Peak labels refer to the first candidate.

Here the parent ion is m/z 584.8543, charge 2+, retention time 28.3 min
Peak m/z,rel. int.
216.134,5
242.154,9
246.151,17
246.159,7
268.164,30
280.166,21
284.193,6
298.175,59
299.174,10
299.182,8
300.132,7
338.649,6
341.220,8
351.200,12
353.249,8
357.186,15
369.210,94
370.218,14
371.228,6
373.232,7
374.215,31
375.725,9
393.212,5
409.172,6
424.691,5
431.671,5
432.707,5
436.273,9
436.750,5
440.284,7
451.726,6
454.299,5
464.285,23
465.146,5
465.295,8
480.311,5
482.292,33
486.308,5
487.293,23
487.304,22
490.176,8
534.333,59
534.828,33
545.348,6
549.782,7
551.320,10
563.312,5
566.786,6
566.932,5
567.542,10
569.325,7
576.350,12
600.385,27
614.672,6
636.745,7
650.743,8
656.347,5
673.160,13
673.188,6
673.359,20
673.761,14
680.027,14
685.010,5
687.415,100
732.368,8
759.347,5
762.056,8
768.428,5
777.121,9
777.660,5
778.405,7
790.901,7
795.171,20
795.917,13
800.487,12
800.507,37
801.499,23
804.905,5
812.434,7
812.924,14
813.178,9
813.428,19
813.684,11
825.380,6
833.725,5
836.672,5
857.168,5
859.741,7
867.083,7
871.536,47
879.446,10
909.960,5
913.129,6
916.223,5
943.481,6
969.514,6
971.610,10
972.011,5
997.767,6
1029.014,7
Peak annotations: 246.159 y2 +AR, 374.215 y3 +Q, 487.293 y4 +L, 600.385 y5 +I, 687.415 y6 +S, 800.507 y7 +L, 871.536 y8 +A, 436.273 y8²⁺, 534.333 y10²⁺ +PV, 298.175 b3 +TPV, 369.210 b4 +A, 482.292 b5 +L, 569.325 b6 +S, 357.186 y3-NH3, 280.166 b3-H2O, 351.200 b4-H2O, 464.285 b5-H2O, 551.320 b6-H2O, 341.220 a4, 576.350 p-NH3²⁺, 268.164 int(PVA), 371.228 int(VALS)
Match: TPVALSILQAR, 99%
Chemical formula: C52H93N15O15 | Theoretical neutral mass: 1167.6976 Da | Mass error: -3.0 ppm | Bond coverage: 8 of 10 | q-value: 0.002 | Source protein: photosystem I (psaB, D9IXI4) | Position in protein: 1104-1114 | Measured neutral mass: 1167.694 Da

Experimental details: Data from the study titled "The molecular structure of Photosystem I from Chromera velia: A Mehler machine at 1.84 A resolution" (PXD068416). The sample comes from Chromera velia. Conditions of this sample: extract: in-gel tryptic digest. The proteins underwent trypsin digestion. The peptides were measured on timsTOF SCP.